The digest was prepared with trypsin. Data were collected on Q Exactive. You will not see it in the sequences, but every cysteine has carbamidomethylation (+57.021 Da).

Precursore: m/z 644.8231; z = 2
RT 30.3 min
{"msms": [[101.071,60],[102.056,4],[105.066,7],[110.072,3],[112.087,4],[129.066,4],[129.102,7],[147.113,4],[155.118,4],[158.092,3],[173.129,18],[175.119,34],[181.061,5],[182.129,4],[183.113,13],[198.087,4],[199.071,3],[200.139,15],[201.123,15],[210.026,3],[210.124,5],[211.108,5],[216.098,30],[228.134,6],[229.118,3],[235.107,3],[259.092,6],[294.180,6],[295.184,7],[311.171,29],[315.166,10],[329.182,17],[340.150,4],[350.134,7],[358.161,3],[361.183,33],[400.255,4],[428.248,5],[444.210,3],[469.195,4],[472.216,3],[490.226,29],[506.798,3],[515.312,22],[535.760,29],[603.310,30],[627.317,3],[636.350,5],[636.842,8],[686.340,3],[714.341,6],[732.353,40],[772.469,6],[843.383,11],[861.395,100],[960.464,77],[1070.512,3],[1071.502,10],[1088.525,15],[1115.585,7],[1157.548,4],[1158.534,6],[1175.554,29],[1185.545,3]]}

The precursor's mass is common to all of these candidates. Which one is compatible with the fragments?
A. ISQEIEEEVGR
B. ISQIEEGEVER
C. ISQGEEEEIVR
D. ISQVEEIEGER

D
b and y ions matched in the spectrum: 6 for A, 6 for B, 6 for C and 13 for D.

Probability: 0.99
Peak identities:
y7	861.395
y8	960.464
imm(Q)	101.071
y6	732.353
y1	175.119
y3	361.183
y5	603.310
internal SQ	216.098
y9-H2O(2+)	535.760
y10	1175.554
y4	490.226
b3-H2O	311.171
a2	173.129
b3	329.182
y9	1088.525
b2	201.123
internal QV-CO	200.139
b2-H2O	183.113
y7-H2O	843.383
internal SQV	315.166
y9-NH3	1071.502
internal EE	259.092
internal QV	228.134
y6-H2O	714.341
y10-NH3	1158.534
internal VE-H2O	211.108
b4	428.248
internal SQ-H2O	198.087
y10-H2O	1157.548
internal VEE-H2O	340.150
imm(R-NH3)	112.087
imm(E)	102.056
a4	400.255
internal VE	229.118
internal SQVE	444.210
internal VEE	358.161
y9-H2O	1070.512
y4-H2O	472.216
y1-NH3	158.092
b6	686.340